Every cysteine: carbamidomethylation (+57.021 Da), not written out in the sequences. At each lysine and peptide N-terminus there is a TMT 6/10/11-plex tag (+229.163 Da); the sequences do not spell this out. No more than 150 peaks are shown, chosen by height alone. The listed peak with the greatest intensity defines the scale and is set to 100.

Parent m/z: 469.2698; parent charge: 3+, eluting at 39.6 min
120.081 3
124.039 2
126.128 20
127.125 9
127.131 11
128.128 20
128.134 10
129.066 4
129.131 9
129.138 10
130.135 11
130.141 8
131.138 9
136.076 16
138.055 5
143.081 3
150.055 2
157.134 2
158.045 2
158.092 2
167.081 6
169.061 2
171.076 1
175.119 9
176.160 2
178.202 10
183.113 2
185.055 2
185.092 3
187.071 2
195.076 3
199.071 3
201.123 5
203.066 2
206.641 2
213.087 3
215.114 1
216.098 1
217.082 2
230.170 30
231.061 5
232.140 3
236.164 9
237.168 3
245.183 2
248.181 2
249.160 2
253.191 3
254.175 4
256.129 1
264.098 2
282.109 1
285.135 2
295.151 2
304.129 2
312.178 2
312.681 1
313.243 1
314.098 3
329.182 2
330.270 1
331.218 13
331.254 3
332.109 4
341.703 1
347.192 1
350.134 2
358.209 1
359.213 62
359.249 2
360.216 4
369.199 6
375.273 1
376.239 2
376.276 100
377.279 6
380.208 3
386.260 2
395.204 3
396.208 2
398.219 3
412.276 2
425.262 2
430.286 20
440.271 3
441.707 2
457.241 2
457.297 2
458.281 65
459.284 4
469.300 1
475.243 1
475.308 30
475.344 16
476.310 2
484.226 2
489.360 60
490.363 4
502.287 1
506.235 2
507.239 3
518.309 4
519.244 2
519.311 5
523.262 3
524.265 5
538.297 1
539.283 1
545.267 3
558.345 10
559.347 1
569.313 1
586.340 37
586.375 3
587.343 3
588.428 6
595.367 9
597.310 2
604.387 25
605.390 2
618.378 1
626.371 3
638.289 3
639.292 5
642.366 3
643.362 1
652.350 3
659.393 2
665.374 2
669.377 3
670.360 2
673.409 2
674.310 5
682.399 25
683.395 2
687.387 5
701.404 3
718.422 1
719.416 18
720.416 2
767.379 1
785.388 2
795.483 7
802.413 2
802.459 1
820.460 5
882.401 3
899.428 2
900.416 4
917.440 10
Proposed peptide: EVQTN[+0.9840]DLK (0.99)
Modified residues: deamidation on N5
Molecular formula: C55[13C]8H106N12[15N]2O21
Intensity explained: 66%
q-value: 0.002
Measured neutral mass: 1404.788 Da
Peak identities: y1 376.276, b2 458.281, b1 359.213, y2 489.360, b3 586.340, cleaved tag 230.170, y3 604.387, a2 430.286, reporter ion 128.128, reporter ion 126.128, y4 719.416, a1 331.218, reporter ion 130.135, reporter ion 127.131, reporter ion 129.138, reporter ion 128.134, a3 558.345, b6 917.440, reporter ion 127.125, reporter ion 129.131, reporter ion 131.138, reporter ion 130.141, y1 isotope 377.279, internal N[+0.9840]D 231.061, y5 820.460, b4 687.387, b1 isotope 360.216, b2 isotope 459.284, y2 isotope 490.363, b6-NH3 900.416, internal TN[+0.9840]D 332.109, y4-H2O 701.404, y3-H2O 586.375, b2-H2O 440.271, internal TN[+0.9840]-H2O 199.071, internal TN[+0.9840]D-H2O 314.098, b3 isotope 587.343, b4-H2O 669.377, b5 802.413, b4-NH3 670.360, internal N[+0.9840]D-CO 203.066, y1-NH3 359.249, b6-H2O 899.428, y3 isotope 605.390, internal TN[+0.9840] 217.082, internal VQT 329.182, a4 659.393, b5-NH3 785.388, y4 isotope 720.416, y2²⁺ 245.183, b3-NH3 569.313, a3 isotope 559.347

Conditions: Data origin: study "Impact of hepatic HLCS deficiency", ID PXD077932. Derived from Mus musculus. Study of how liver-specific loss of the biotin ligase Hlcs, which removes all biotin-dependent carboxylation, changes the liver proteome. Livers of 24 h fasted Hlcs floxed mice injected with eGFP (control) or iCre virus were pooled in one TMT 10-plex set and fractionated into 24 fractions. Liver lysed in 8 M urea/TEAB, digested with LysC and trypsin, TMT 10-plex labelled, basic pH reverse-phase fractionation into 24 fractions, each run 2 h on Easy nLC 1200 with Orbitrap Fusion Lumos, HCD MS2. Recorded for this sample: run type: fraction series; material: liver; genotype: Hlcs floxed; time: 24 h fasted; tmt mix: eGFP-injected control and iCre-injected Hlcs liver knockout; fraction: 20. Digest: trypsin. Instrument: Orbitrap Fusion Lumos, HCD.